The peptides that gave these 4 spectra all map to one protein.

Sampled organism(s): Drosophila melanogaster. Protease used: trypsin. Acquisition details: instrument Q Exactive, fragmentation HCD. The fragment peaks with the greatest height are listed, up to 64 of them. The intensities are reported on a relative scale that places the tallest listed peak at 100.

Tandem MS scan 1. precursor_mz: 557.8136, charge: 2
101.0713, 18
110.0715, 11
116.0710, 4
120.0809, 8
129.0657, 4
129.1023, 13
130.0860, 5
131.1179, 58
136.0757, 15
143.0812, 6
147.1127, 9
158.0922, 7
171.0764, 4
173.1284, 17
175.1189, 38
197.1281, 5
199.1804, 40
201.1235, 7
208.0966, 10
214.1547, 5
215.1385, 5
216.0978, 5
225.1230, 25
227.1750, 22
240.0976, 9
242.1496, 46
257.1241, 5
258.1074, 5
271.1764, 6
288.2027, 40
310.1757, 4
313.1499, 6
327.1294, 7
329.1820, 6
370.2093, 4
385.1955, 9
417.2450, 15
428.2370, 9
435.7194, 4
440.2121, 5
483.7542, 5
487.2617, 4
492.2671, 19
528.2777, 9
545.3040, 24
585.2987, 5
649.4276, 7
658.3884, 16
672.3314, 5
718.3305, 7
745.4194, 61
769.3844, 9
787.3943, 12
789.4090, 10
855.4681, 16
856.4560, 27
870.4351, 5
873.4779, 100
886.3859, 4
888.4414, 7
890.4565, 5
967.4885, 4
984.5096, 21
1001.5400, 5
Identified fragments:
| m/z | ion |
|---|---|
| 101.0713 | immonium Q |
| 158.0922 | y1-NH3 |
| 173.1284 | int SL-CO |
| 175.1189 | y1 |
| 201.1235 | int SL |
| 214.1547 | a2 |
| 216.0978 | int QS |
| 225.1230 | b2-NH3 |
| 240.0976 | int QE-H2O |
| 242.1496 | b2 |
| 257.1241 | int QQ |
| 258.1074 | int QE |
| 271.1764 | y2-NH3 |
| 288.2027 | y2 |
| 329.1820 | int QSL |
| 370.2093 | b3 |
| 417.2450 | y3 |
| 428.2370 | y7-H2O^2 |
| 440.2121 | b4-NH3 |
| 492.2671 | y8-H2O^2 |
| 528.2777 | y4-NH3 |
| 545.3040 | y4 |
| 658.3884 | y5 |
| 745.4194 | y6 |
| 855.4681 | y7-H2O |
| 856.4560 | y7-NH3 |
| 873.4779 | y7 |
| 984.5096 | y8-NH3 |
| 1001.5400 | y8 |
Leading candidate: LQQSLQELR, confident

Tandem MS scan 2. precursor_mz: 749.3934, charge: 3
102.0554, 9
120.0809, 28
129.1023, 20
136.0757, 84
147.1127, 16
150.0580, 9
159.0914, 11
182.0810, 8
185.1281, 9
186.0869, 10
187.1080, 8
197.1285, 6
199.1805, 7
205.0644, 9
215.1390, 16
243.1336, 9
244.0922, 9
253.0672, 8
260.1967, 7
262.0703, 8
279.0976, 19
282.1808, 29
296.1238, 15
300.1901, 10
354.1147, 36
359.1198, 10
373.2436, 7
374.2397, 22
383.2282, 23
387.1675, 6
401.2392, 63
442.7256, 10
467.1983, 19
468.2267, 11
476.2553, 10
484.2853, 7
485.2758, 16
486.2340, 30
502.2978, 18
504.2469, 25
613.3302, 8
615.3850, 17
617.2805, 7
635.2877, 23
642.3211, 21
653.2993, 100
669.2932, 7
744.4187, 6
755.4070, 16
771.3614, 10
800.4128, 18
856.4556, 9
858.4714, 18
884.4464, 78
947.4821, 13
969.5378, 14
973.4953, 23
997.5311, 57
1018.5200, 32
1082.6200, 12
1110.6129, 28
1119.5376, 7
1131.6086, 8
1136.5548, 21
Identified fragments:
| m/z | ion |
|---|---|
| 102.0554 | immonium E |
| 129.1023 | y1-H2O |
| 136.0757 | immonium Y |
| 147.1127 | y1 |
| 260.1967 | y2 |
| 359.1198 | int DNE |
| 374.2397 | y3 |
| 442.7256 | b7^2 |
| 484.2853 | y4-H2O |
| 485.2758 | y4-NH3 |
| 502.2978 | y4 |
| 615.3850 | y5 |
| 642.3211 | b5 |
| 744.4187 | y6 |
| 755.4070 | b6 |
| 856.4556 | a7 |
| 858.4714 | y7 |
| 884.4464 | b7 |
| 969.5378 | a8 |
| 973.4953 | y8 |
| 997.5311 | b8 |
| 1082.6200 | a9 |
| 1110.6129 | b9 |
| 1119.5376 | y9-NH3 |
| 1136.5548 | y9 |
Leading candidate: INREEIELLYDNEIQNLK, confident

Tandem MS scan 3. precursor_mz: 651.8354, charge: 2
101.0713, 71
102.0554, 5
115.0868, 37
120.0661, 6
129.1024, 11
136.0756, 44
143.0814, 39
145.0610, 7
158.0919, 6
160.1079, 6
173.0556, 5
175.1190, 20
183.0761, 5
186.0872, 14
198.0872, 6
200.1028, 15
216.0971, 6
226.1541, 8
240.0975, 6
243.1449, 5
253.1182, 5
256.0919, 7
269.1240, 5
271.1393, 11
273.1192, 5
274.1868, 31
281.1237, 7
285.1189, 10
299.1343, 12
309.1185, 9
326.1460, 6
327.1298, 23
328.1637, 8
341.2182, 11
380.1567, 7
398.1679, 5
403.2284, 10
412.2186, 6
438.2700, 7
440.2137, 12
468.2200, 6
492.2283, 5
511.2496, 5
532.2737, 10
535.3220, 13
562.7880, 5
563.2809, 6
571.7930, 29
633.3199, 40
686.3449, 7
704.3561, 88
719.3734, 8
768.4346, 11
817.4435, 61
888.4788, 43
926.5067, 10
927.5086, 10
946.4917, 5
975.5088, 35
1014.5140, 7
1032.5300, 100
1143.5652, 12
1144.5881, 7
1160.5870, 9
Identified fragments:
| m/z | ion |
|---|---|
| 101.0713 | immonium Q |
| 102.0554 | immonium E |
| 115.0868 | a2 |
| 143.0814 | b2 |
| 145.0610 | int GS |
| 158.0919 | y1-NH3 |
| 175.1190 | y1 |
| 186.0872 | int QG |
| 198.0872 | int GSA-H2O |
| 200.1028 | int AQ |
| 216.0971 | int GSA |
| 243.1449 | a3 |
| 271.1393 | b3 |
| 273.1192 | int QGS |
| 274.1868 | y2 |
| 328.1637 | b4 |
| 398.1679 | b5-NH3 |
| 403.2284 | y3 |
| 468.2200 | b6-H2O |
| 532.2737 | y4 |
| 571.7930 | y11-H2O^2 |
| 633.3199 | y5 |
| 686.3449 | y6-H2O |
| 704.3561 | y6 |
| 817.4435 | y7 |
| 888.4788 | y8 |
| 975.5088 | y9 |
| 1014.5140 | y10-H2O |
| 1032.5300 | y10 |
| 1143.5652 | y11-NH3 |
| 1160.5870 | y11 |
Leading candidate: AAQGSALATEEVR, confident

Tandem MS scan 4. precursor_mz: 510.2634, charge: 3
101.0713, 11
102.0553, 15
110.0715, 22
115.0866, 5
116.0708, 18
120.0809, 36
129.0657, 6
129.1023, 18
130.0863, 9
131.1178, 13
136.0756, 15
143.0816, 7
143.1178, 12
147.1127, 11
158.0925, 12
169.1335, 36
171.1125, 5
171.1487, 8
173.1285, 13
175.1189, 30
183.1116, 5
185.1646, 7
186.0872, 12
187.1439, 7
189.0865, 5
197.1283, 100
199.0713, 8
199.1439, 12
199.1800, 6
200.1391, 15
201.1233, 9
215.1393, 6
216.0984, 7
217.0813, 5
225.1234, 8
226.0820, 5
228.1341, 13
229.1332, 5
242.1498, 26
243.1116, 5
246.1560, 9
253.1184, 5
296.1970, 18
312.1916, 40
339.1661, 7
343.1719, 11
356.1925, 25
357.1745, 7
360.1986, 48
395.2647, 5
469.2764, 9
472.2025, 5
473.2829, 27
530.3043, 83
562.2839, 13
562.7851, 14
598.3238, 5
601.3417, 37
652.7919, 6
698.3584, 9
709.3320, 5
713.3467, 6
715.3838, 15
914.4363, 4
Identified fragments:
| m/z | ion |
|---|---|
| 101.0713 | immonium Q |
| 102.0553 | immonium E |
| 158.0925 | y1-NH3 |
| 175.1189 | y1 |
| 225.1234 | b2-NH3 |
| 242.1498 | b2 |
| 246.1560 | y2 |
| 339.1661 | b3-NH3 |
| 343.1719 | y3-NH3 |
| 356.1925 | b3 |
| 357.1745 | int NLE |
| 360.1986 | y3 |
| 469.2764 | b4 |
| 472.2025 | int NLED |
| 473.2829 | y4 |
| 530.3043 | y5 |
| 598.3238 | b5 |
| 601.3417 | y6 |
| 698.3584 | y7-NH3 |
| 713.3467 | b6 |
| 715.3838 | y7 |
| 914.4363 | y9-NH3 |
Leading candidate: LQNLEDTNAGLNAR, confident

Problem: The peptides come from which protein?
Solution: Lamin-C (LamC, Q03427).

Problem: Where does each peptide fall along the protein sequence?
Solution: LQQSLQELR (256-264), INREEIELLYDNEIQNLK (273-290), AAQGSALATEEVR (296-308), LQNLEDTNAGLNAR (321-334).

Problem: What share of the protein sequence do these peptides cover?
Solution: They account for 54 of the protein's 621 residues (9%).